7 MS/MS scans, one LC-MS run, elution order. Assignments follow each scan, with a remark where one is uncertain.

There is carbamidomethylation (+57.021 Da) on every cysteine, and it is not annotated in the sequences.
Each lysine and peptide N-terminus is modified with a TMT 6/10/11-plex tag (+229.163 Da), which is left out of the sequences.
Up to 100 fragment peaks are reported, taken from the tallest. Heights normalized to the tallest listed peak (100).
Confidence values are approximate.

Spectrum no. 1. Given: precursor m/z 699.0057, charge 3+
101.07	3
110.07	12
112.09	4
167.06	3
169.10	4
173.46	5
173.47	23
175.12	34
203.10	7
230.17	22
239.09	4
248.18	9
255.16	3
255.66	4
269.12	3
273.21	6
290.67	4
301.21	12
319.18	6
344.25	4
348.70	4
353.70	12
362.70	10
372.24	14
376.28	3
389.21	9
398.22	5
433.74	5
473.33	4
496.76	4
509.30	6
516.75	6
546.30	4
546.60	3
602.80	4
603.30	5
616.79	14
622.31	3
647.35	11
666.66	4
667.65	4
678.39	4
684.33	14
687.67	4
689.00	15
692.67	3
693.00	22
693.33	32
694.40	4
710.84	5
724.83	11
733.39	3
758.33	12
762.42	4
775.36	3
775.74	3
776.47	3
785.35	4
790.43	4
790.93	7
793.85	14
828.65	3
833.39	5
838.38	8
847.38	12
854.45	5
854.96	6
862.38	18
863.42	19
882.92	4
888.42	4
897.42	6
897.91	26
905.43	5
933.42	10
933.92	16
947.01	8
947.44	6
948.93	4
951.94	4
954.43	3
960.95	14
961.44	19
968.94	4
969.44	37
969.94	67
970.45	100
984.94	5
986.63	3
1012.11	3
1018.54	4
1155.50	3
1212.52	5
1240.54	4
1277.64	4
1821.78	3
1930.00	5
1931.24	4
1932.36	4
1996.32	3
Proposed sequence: AAHAGSAAGSAESETGSVQR with a sodium ion in place of a proton (+21.982 Da); the site is not settled [fairly confident, 90%]
Interpreted peaks:
| m/z | ion |
|---|---|
| 101.07 | imm(Q) |
| 110.07 | imm(H) |
| 112.09 | imm(R-NH3) |
| 175.12 | y(1) |
| 230.17 | intact tag |
| 255.16 | b(3)++ |
| 273.21 | a(1) |
| 290.67 | b(4)++ |
| 301.21 | b(1) |
| 319.18 | b(5)++ |
| 344.25 | a(2) |
| 353.70 | b(6)-H2O++ |
| 362.70 | b(6)++ |
| 372.24 | b(2) |
| 389.21 | b(7)-H2O++ |
| 398.22 | b(7)++ |
| 433.74 | b(8)++ |
| 496.76 | b(10)-H2O++ |
| 509.30 | b(3) |
| 546.30 | y(5) |
| 616.79 | b(12)++ |
| 647.35 | y(6) |
| 693.00 | precursor-H2O+++ |
| 693.33 | precursor-NH3+++ |
| 724.83 | b(14)++ |
| 758.33 | y(16)++ |
| 775.36 | b(15)++ |
| 785.35 | y(17)-NH3++ |
| 793.85 | y(17)++ |
| 838.38 | b(17)-H2O++ |
| 847.38 | b(17)++ |
| 862.38 | y(18)++ |
| 863.42 | y(8) |
| 897.91 | y(19)++ |
| 951.94 | b(19)-H2O++ |
| 960.95 | b(19)++ |
| 961.44 | b(19)++ isotope |
| 1155.50 | y(11)-NH3 |
| 1212.52 | y(12)-NH3 |

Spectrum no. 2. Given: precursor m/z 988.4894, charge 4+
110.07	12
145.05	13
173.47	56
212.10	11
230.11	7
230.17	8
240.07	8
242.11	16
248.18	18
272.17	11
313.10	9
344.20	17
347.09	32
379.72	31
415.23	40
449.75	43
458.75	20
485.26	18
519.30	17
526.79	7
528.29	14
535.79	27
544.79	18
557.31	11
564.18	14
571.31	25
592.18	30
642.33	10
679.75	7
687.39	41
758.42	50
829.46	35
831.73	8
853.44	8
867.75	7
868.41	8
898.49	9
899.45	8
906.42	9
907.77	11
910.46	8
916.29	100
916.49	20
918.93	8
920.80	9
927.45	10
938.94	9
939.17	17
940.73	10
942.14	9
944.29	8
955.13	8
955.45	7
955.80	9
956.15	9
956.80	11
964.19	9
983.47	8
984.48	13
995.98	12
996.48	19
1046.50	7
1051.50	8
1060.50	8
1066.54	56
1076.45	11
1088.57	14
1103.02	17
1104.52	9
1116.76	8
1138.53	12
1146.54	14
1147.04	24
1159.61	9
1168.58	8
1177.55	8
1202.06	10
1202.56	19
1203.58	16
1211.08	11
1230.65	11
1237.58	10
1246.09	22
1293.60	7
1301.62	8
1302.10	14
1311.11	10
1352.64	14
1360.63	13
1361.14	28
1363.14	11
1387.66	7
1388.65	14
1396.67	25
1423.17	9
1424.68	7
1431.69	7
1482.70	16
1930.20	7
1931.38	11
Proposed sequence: TSTPAAASATAATQAQSSQHQQHQQHPAQQNQQPR as its M+1 isotope [fairly confident, 85%]; or another sequence or form [doubtful, 15%]
Interpreted peaks:
| m/z | ion |
|---|---|
| 110.07 | imm(H) |
| 212.10 | int. AAS-H2O |
| 230.11 | int. AAS |
| 230.17 | intact tag |
| 272.17 | y(2) |
| 519.30 | b(3) |
| 528.29 | y(4) |
| 642.33 | y(5) |
| 687.39 | b(5) |
| 758.42 | b(6) |
| 829.46 | b(7) |
| 898.49 | b(8)-H2O |
| 916.49 | b(8) |
| 1066.54 | y(9) |
| 1088.57 | b(10) |
| 1103.02 | y(18)++ |
| 1146.54 | y(19)++ |
| 1147.04 | y(19)++ isotope |
| 1159.61 | b(11) |
| 1168.58 | b(22)-H2O++ |
| 1202.06 | y(20)-NH3++ |
| 1202.56 | y(20)-NH3++ isotope |
| 1203.58 | y(10) |
| 1230.65 | b(12) |
| 1237.58 | b(23)-NH3++ |
| 1246.09 | b(23)++ |
| 1301.62 | b(24)-NH3++ |
| 1360.63 | y(23)++ |
| 1361.14 | y(23)++ isotope |
| 1387.66 | y(24)-NH3++ |
| 1423.17 | y(25)-NH3++ |
| 1431.69 | y(25)++ |
| 1482.70 | b(27)-NH3++ |

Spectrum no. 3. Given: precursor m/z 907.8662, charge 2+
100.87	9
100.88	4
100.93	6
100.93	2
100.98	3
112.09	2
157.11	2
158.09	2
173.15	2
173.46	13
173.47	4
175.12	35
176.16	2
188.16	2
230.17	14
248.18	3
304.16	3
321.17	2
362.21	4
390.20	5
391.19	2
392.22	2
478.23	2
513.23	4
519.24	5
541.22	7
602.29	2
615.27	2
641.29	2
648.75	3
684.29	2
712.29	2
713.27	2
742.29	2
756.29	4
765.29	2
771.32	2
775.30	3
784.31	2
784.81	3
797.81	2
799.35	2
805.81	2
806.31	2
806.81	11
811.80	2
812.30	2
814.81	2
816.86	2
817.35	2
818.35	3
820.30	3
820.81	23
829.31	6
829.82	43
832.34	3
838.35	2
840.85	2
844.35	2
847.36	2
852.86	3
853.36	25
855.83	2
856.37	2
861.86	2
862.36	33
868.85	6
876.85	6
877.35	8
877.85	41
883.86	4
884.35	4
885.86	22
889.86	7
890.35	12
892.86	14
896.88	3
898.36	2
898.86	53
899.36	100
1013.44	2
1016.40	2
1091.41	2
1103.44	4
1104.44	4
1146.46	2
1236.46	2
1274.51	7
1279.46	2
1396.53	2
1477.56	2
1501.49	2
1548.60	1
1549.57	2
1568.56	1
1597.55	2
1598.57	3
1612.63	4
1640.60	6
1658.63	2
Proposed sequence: CEGNSCGGTYSSER with a sodium ion in place of a proton (+21.982 Da) (unlocalised) [fairly confident, 90%]
Interpreted peaks:
| m/z | ion |
|---|---|
| 112.09 | imm(R-NH3) |
| 157.11 | y(1)-H2O |
| 158.09 | y(1)-NH3 |
| 175.12 | y(1) |
| 230.17 | intact tag |
| 304.16 | y(2) |
| 362.21 | a(1) |
| 390.20 | b(1) |
| 391.19 | y(3) |
| 478.23 | y(4) |
| 513.23 | a(2) |
| 541.22 | b(2) |
| 641.29 | y(5) |
| 684.29 | a(4) |
| 712.29 | b(4) |
| 713.27 | y(13)++ |
| 799.35 | y(7) |
| 838.35 | y(8)-H2O |
| 856.37 | y(8) |
| 898.86 | precursor-H2O++ |
| 899.36 | precursor-NH3++ |
| 1016.40 | y(9) |
| 1103.44 | y(10) |
| 1104.44 | y(10) isotope |
| 1274.51 | y(12) |
| 1612.63 | a(13) |
| 1640.60 | b(13) |

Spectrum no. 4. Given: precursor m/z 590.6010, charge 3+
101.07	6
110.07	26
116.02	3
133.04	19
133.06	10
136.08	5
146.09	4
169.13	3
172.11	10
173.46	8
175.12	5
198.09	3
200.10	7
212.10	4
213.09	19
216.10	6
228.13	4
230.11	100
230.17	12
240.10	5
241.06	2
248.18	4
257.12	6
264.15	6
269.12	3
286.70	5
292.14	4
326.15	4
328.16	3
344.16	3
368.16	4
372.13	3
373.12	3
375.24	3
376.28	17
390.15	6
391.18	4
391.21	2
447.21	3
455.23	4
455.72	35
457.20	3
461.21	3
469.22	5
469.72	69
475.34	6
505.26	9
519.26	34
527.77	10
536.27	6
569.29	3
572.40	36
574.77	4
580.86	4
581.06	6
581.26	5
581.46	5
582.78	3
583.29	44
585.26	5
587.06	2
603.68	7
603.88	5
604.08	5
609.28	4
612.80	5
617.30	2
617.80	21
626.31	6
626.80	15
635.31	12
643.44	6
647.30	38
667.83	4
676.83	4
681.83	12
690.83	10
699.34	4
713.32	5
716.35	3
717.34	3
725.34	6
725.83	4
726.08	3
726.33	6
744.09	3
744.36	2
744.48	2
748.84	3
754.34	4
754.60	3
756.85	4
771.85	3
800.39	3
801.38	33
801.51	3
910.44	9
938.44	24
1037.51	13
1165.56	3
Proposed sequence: CQQ(deam)PGHVQSQCPN [tentative, 50%]; or CQ(deam)QPGHVQSQCPN [tentative, 45%]
Interpreted peaks (top candidate):
| m/z | ion |
|---|---|
| 101.07 | imm(Q) |
| 110.07 | imm(H) |
| 133.04 | imm(C(cam)) |
| 133.06 | y(1) |
| 198.09 | int. QS-H2O |
| 212.10 | y(2)-H2O |
| 213.09 | y(2)-NH3 |
| 216.10 | int. QS |
| 228.13 | int. VQ |
| 230.11 | y(2) |
| 230.17 | intact tag |
| 292.14 | int. PGH |
| 326.15 | int. QSQ-H2O |
| 344.16 | int. QSQ |
| 372.13 | y(3)-H2O |
| 373.12 | y(3)-NH3 |
| 390.15 | y(3) |
| 391.21 | int. PGHV |
| 461.21 | b(6)-NH3++ |
| 469.72 | b(6)++ |
| 519.26 | b(7)++ |
| 574.77 | b(8)-NH3++ |
| 583.29 | b(8)++ |
| 617.80 | b(9)-H2O++ |
| 626.80 | b(9)++ |
| 647.30 | b(3) |
| 681.83 | b(10)-H2O++ |
| 690.83 | b(10)++ |
| 744.36 | b(4) |
| 801.38 | b(5) |
| 910.44 | a(6) |
| 938.44 | b(6) |
| 1037.51 | b(7) |
| 1165.56 | b(8) |

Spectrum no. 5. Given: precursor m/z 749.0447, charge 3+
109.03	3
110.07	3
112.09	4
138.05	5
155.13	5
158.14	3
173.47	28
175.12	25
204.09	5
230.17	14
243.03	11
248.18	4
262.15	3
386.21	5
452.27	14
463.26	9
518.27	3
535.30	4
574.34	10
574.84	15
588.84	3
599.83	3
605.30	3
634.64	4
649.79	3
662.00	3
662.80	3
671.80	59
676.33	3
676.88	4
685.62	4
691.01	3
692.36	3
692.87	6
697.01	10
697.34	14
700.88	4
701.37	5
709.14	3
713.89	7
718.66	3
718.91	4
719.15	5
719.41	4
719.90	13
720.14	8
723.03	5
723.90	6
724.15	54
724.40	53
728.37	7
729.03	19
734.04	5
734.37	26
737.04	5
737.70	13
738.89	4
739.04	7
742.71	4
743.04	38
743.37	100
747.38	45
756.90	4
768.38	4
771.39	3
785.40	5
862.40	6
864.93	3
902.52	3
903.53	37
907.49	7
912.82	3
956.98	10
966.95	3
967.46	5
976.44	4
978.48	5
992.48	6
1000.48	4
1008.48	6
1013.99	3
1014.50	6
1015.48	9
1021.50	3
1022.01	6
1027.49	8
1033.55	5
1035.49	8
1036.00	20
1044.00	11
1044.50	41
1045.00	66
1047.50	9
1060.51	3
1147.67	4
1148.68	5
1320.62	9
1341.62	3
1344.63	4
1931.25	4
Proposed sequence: NKSDATTANDAASANASR + a sodium ion in place of a proton (+21.982 Da) (site open) [fairly confident, 90%]
Interpreted peaks:
| m/z | ion |
|---|---|
| 112.09 | imm(R-NH3) |
| 175.12 | y(1) |
| 230.17 | intact tag |
| 262.15 | y(2) |
| 463.26 | b(4)++ |
| 518.27 | y(5) |
| 599.83 | b(7)++ |
| 605.30 | y(6) |
| 634.64 | y(17)+++ |
| 676.33 | y(7) |
| 692.36 | b(9)++ |
| 743.04 | precursor-H2O+++ |
| 743.37 | precursor-NH3+++ |
| 747.38 | y(8) |
| 785.40 | b(11)++ |
| 862.40 | y(9) |
| 907.49 | b(4)-H2O |
| 956.98 | b(15)++ |
| 976.44 | y(10) |
| 992.48 | b(16)++ |
| 1027.49 | b(17)-NH3++ |
| 1036.00 | b(17)++ |
| 1047.50 | y(11) |
| 1320.62 | y(14) |

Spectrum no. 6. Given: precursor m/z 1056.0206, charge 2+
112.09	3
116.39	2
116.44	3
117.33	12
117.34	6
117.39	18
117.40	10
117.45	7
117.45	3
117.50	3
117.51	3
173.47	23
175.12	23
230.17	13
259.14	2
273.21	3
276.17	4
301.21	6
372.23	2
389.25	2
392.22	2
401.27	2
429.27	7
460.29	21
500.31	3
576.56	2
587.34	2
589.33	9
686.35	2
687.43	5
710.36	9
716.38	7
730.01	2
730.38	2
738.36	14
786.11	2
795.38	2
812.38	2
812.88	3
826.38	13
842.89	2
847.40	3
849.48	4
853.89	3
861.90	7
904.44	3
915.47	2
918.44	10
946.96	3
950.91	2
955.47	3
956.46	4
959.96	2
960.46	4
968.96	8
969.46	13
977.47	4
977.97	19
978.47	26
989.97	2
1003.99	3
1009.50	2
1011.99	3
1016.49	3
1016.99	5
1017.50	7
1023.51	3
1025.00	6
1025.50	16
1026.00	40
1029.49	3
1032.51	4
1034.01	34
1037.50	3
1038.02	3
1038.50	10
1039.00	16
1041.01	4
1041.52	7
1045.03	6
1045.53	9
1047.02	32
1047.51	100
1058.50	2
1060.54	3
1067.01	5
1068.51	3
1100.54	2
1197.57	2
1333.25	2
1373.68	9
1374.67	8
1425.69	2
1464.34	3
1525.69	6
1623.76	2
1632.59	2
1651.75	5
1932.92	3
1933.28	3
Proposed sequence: AQASEGQQAGTQNEALTR and a sodium ion in place of a proton (+21.982 Da), position not fixed by the fragments [fairly confident, 90%]
Interpreted peaks:
| m/z | ion |
|---|---|
| 112.09 | imm(R-NH3) |
| 175.12 | y(1) |
| 230.17 | intact tag |
| 259.14 | y(2)-NH3 |
| 273.21 | a(1) |
| 276.17 | y(2) |
| 301.21 | b(1) |
| 372.23 | y(3)-NH3 |
| 389.25 | y(3) |
| 401.27 | a(2) |
| 429.27 | b(2) |
| 460.29 | y(4) |
| 500.31 | b(3) |
| 587.34 | b(4) |
| 589.33 | y(5) |
| 686.35 | y(6)-NH3 |
| 710.36 | a(5) |
| 738.36 | b(5) |
| 795.38 | b(6) |
| 1047.02 | precursor-H2O++ |
| 1047.51 | precursor-NH3++ |
| 1060.54 | y(10) |
| 1373.68 | y(13) |
| 1623.76 | a(14) |
| 1651.75 | b(14) |

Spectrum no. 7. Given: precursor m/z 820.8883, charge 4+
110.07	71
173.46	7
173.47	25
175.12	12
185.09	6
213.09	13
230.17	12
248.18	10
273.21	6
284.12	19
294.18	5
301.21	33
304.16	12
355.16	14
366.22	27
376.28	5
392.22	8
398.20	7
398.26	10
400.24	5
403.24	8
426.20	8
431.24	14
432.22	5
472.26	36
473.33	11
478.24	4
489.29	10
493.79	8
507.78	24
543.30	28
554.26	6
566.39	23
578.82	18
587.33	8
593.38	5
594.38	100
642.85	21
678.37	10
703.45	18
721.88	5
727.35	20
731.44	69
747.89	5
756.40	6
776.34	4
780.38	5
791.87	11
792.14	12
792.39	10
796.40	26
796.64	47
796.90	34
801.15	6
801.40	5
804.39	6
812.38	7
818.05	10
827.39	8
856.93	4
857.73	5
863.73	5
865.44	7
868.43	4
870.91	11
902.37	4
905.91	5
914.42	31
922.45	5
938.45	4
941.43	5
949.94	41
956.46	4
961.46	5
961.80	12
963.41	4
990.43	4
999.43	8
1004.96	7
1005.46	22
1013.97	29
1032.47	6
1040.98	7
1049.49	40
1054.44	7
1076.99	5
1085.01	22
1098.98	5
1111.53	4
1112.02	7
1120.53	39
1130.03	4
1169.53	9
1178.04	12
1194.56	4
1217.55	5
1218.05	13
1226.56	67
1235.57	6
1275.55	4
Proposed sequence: APPVHPDAAAQASSAEGGQGAQSAGPNERS(ph)R [fairly confident, 90%]; or APPVHPDAAAQASSAEGGQGAQS(ph)AGPNERSR [doubtful, 5%]
Interpreted peaks (top candidate):
| m/z | ion |
|---|---|
| 110.07 | imm(H) |
| 175.12 | y(1) |
| 185.09 | int. PD-CO |
| 213.09 | int. PD |
| 230.17 | intact tag |
| 273.21 | a(1) |
| 284.12 | int. PDA |
| 294.18 | int. PPV |
| 301.21 | b(1) |
| 355.16 | int. PDAA |
| 366.22 | b(5)++ |
| 398.26 | b(2) |
| 400.24 | y(3)-H3PO4 |
| 426.20 | int. PDAAA |
| 431.24 | int. PPVH |
| 472.26 | b(7)++ |
| 478.24 | y(9)-H3PO4++ |
| 507.78 | b(8)++ |
| 543.30 | b(9)++ |
| 566.39 | a(4) |
| 578.82 | b(10)++ |
| 594.38 | b(4) |
| 642.85 | b(11)++ |
| 678.37 | b(12)++ |
| 703.45 | a(5) |
| 721.88 | b(13)++ |
| 727.35 | y(15)-H3PO4++ |
| 731.44 | b(5) |
| 756.40 | b(14)-H2O++ |
| 776.34 | y(15)++ |
| 791.87 | y(16)-H3PO4++ |
| 796.40 | precursor-H3PO4++++ |
| 796.64 | precursor-H3PO4++++ isotope |
| 796.90 | precursor-H3PO4++++ 2nd isotope |
| 827.39 | y(17)-H3PO4++ |
| 856.93 | b(16)-NH3++ |
| 865.44 | b(16)++ |
| 868.43 | y(8)-H3PO4 |
| 870.91 | y(18)-H3PO4++ |
| 914.42 | y(19)-H3PO4++ |
| 949.94 | y(20)-H3PO4++ |
| 963.41 | y(19)++ |
| 1013.97 | y(21)-H3PO4++ |
| 1049.49 | y(22)-H3PO4++ |
| 1054.44 | y(21)-NH3++ |
| 1085.01 | y(23)-H3PO4++ |
| 1120.53 | y(24)-H3PO4++ |
| 1178.04 | y(25)-H3PO4++ |
| 1226.56 | y(26)-H3PO4++ |
| 1275.55 | y(26)++ |

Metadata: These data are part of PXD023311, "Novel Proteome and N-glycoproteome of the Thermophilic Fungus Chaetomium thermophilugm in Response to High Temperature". The biological material was derived from Thermochaetoides thermophila. Sample conditions: strain: CGMCC 3.17990; material: mycelium; medium: CCM medium; time: 3 days growth; temperature: 30, 50 and 55 °C mixed in one TMT set; fraction: 1. Proteins were subjected to digestion with trypsin. Measured on Q Exactive Plus (HCD).